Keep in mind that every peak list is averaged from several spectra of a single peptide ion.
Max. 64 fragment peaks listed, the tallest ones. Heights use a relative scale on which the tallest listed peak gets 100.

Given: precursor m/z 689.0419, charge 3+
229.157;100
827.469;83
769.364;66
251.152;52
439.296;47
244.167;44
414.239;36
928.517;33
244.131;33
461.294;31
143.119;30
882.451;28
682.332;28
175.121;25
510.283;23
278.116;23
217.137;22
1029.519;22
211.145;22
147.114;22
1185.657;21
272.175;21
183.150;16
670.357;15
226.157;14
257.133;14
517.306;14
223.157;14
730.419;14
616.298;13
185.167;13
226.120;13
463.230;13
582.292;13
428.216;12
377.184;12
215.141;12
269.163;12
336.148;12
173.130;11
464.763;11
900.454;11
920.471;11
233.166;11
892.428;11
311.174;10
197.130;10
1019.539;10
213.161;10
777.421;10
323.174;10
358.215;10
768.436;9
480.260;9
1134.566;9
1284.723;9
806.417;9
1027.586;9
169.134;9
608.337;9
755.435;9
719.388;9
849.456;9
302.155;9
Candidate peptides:
#1 (carb)-GLMPNPKVGTVTPNVAEAVK: 45%
#2 GLMPNPK(carb)VGTVTPNVAEAVK: 40%
Same sequence; the site is what is uncertain.
From protein: Large ribosomal subunit protein uL1 (rplA, P0A7L0)
Peak annotations, assuming the first: 229.157 y2-NH3, 827.469 y8, 414.239 y8(2+), 928.517 y9, 147.114 y1, 1185.657 y12, 517.306 y5, 730.419 y7, 582.292 int. PNVAEA, 464.763 y9(2+), 920.471 b9-NH3, 311.174 int. PNV, 1284.723 y13, 1027.586 y10, 755.435 y15(2+)

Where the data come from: Species sampled: Escherichia coli. These are HCD spectra.